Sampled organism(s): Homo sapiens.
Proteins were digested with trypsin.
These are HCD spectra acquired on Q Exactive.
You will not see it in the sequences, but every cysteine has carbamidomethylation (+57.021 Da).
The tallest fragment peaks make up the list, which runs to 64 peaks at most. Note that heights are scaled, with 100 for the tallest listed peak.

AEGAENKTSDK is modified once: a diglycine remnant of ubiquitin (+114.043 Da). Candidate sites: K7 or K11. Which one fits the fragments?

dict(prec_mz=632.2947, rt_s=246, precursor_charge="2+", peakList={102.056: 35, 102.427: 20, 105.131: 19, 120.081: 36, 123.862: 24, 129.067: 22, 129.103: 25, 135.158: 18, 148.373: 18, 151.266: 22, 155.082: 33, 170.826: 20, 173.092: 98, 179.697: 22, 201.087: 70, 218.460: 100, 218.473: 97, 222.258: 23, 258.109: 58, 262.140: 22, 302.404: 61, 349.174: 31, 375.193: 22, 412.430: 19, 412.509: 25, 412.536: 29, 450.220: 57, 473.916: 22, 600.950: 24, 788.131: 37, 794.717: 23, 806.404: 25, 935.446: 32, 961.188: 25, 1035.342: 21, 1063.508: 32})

Placement on K7 fits y2 at 262.140, y3 at 349.174 and y4 at 450.220; placement on K11 does not. The modification is on K7: AEGAENK(gg)TSDK.

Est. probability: 0.99
Assigned peaks:
  173.092 a2
  201.087 b2
  258.109 b3
  450.220 y4
  102.056 imm. E
  1063.508 y9
  935.446 y7
  349.174 y3
  129.103 y1-H2O
  806.404 y6
  262.140 y2